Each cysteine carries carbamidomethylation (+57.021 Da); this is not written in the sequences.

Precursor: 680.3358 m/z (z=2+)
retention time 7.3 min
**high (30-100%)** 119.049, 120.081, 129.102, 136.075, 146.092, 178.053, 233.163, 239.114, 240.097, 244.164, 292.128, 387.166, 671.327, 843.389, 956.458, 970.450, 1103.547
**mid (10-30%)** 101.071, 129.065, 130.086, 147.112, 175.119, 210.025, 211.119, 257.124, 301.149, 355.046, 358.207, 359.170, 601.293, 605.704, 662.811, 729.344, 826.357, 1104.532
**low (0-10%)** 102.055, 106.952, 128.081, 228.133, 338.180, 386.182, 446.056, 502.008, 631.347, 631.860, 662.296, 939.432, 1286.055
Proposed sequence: QQFINQNENPK - 99%
Calculated monoisotopic mass: 1358.6579 Da
Cleavages seen: 7 of 10
Observed mass: 1358.657 Da
Order not shown by the fragments: F3-I4, N7-E8
Fragment matches: y1 (147.112), y2 (244.164), y3 (358.207), y5 (601.293), y5^2 (301.149), y6 (729.344), y7 (843.389), y9 (1103.547), b2 (257.124), y1-H2O (129.102), y1-NH3 (130.086), y7-NH3 (826.357), b2-H2O (239.114), b2-NH3 (240.097), b3-H2O (386.182), b3-NH3 (387.166), a1 (101.071), p-H2O^2 (671.327), int. IN (228.133), immonium E (102.055), immonium F (120.081)

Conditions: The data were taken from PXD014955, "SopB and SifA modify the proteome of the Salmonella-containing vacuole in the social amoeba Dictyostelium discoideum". The study covers Dictyostelium discoideum and Salmonella enterica subsp. enterica serovar Typhimurium str. 14028S. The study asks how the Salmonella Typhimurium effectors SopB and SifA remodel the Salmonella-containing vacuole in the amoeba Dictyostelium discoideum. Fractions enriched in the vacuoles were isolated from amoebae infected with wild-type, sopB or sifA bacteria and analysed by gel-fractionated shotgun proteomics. The protease here was trypsin. Data were collected with HCD fragmentation on Q Exactive.